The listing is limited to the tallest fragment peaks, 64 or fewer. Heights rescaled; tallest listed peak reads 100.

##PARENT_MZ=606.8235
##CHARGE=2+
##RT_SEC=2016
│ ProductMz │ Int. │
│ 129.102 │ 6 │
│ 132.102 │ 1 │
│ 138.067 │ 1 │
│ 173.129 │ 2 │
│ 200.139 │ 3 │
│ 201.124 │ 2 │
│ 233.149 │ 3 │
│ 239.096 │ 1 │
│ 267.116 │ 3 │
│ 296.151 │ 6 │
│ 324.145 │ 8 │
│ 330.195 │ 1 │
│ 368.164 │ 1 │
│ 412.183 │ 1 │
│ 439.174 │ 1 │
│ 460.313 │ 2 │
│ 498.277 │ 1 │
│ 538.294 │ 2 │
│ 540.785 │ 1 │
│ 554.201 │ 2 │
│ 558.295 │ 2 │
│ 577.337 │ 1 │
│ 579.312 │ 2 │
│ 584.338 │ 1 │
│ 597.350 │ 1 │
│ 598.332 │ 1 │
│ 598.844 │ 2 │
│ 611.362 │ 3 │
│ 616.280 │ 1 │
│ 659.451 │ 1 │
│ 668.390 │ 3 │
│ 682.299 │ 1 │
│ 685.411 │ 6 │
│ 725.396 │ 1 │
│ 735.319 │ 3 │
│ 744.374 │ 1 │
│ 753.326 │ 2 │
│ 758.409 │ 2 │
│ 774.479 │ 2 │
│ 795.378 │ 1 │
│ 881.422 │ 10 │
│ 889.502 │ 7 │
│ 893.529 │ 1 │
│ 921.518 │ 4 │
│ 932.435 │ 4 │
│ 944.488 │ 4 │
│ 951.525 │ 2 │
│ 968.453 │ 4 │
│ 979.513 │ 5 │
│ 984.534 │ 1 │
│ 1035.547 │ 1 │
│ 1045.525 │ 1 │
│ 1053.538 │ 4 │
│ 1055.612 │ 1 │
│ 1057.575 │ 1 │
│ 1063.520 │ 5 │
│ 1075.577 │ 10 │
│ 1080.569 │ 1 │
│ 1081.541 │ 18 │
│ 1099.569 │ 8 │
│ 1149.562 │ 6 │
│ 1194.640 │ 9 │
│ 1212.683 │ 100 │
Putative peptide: HWDDKAKSLL
Posterior probability: 99%
Mods: none
Calculated mass: 1211.6299 Da
Precursor error: +2.1 ppm
Intensity explained: 30%
Backbone bonds with an ion: 9 of 9
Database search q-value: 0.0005
Interpreted peaks: 132.102 y1, 296.151 a2, 324.145 b2, 368.164 b6-H2O^2+, 439.174 b3, 460.313 y4, 538.294 y9^2+, 554.201 b4, 659.451 y6, 682.299 b5, 735.319 b6-H2O, 753.326 b6, 774.479 y7, 881.422 b7, 889.502 y8, 968.453 b8, 1057.575 y9-H2O, 1063.520 b9-H2O, 1075.577 y9, 1081.541 b9

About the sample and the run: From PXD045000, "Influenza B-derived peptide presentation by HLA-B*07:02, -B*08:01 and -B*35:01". The material is from Homo sapiens. Conditions of this sample: strain: C1R.B*07:02; material: B-lymphoblastoid cells; genotype: transfected with HLA-B*07:02; treatment: uninfected; extract: HLA class I peptides immunopurified with W6/32 antibody; fraction: pool 7. Prep note: protease digestion skipped. The peptides were measured on Q Exactive.